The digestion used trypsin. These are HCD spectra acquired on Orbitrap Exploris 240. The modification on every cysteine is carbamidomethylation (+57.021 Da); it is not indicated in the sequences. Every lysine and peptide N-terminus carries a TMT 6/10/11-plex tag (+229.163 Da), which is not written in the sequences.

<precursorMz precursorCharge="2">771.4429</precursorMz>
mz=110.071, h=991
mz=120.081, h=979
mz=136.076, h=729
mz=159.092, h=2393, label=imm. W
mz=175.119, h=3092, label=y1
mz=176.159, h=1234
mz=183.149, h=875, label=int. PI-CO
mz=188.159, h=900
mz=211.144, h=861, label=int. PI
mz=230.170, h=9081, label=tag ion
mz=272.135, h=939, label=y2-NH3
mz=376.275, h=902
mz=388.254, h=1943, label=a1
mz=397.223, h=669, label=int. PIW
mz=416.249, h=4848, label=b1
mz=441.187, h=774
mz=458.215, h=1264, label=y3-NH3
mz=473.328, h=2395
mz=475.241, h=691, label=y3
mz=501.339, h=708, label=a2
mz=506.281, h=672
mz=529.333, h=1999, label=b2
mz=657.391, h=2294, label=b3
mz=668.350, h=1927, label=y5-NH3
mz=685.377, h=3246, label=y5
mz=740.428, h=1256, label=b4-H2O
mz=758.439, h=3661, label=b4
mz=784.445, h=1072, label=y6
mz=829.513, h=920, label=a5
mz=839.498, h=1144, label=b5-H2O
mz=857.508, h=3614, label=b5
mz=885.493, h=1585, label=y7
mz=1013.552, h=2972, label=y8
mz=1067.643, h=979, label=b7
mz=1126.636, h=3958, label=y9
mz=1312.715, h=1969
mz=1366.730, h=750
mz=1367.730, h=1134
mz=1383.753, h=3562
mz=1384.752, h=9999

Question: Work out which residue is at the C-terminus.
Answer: R (arginine).

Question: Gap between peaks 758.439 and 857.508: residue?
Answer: The residue matching the gap of 99.069 is valine (V), residue mass 99.068.

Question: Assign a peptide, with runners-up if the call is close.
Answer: {"WIQTVPIWNR": "very high, 99%"}

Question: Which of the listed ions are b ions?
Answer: b1, b2, b3, b4, b5 and b7.

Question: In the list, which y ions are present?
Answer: y1, y3, y5, y6, y7, y8 and y9.